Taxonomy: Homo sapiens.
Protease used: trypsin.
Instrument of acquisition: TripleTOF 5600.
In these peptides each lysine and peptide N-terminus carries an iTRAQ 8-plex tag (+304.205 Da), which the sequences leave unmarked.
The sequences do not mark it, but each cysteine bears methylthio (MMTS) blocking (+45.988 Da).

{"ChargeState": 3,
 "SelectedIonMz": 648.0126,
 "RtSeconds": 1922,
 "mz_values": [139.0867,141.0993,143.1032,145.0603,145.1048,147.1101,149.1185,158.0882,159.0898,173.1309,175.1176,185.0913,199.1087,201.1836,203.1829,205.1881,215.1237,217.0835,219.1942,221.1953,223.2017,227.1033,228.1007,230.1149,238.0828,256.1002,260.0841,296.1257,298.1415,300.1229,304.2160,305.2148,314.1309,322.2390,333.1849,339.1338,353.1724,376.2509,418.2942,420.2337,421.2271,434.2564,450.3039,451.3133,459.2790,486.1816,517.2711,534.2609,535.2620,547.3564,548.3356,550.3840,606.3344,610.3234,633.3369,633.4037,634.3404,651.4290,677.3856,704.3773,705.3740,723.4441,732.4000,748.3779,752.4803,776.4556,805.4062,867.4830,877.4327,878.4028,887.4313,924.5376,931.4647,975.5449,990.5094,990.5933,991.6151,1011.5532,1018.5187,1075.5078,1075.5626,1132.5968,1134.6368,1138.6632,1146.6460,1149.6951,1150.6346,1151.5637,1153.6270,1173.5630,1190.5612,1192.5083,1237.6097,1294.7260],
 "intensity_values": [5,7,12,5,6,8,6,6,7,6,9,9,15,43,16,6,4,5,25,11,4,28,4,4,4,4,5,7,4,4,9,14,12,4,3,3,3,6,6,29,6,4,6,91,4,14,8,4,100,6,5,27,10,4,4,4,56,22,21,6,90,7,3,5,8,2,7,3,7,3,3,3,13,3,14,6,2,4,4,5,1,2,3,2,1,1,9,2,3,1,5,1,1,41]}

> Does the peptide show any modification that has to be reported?
Negative.

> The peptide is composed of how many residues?
Number of residues: 13.

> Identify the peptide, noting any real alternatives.
DDVAPESGDTTVK
Confidence: 0.99

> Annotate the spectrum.
ion	m/z
b2	535.2620
y1	451.3133
b4	705.3740
b3	634.3404
b1	420.2337
PE internal	227.1033
y2	550.3840
y3	651.4290
PE-CO internal	199.1087
PESGD internal	486.1816
b6	931.4647
PES internal	314.1309
a3	606.3344
y4	752.4803
y11^2	704.3773
b8	1075.5078
b9	1190.5612
SG internal	145.0603
SGD internal	260.0841
b7	1018.5187
y5^2	434.2564
y9-H2O^2	610.3234
y7	1011.5532
y6	924.5376

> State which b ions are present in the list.
b1, b2, b3, b4, b6, b7, b8 and b9.